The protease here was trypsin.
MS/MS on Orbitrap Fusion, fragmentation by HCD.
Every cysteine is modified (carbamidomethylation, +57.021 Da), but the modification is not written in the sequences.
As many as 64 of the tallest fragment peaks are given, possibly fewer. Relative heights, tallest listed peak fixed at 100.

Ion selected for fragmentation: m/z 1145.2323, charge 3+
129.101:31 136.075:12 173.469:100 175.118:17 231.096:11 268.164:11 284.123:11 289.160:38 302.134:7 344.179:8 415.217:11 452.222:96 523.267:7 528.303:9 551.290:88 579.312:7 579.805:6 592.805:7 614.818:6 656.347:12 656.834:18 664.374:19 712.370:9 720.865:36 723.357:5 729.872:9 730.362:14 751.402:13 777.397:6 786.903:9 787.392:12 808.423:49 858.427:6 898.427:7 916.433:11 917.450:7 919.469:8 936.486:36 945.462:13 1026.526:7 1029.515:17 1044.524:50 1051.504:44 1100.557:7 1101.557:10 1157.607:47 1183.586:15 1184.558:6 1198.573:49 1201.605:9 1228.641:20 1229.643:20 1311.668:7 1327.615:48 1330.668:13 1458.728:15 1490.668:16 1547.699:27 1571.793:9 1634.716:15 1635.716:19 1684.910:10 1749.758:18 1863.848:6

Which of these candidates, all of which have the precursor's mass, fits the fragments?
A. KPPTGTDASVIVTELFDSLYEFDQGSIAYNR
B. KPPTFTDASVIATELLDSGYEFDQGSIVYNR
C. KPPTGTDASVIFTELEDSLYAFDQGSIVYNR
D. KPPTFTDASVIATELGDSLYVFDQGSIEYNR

Answer: B

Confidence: confident, 99%
Peak identities: Imm-Y = 136.075; y1 = 175.118; internal-TE = 231.096; internal-ATE-H2O = 284.123; y2 = 289.160; internal-ATE = 302.134; internal-TEL = 344.179; internal-IATE = 415.217; y3 = 452.222; y4 = 551.290; b11^2+ = 579.312; b12^2+ = 614.818; b13-H2O^2+ = 656.347; b13-NH3^2+ = 656.834; y5 = 664.374; b14-H2O^2+ = 720.865; b14^2+ = 729.872; y6 = 751.402; b15-H2O^2+ = 777.397; b7 = 787.392; y7 = 808.423; b8 = 858.427; y8 = 936.486; b9 = 945.462; b10-H2O = 1026.526; b10 = 1044.524; y9 = 1051.504; b11 = 1157.607; y10 = 1198.573; b12 = 1228.641; b12 M+1 = 1229.643; b13-H2O = 1311.668; y11 = 1327.615; b14 = 1458.728; y12 = 1490.668; y13 = 1547.699; y14 = 1634.716; y14 M+1 = 1635.716; b16 = 1684.910; y15 = 1749.758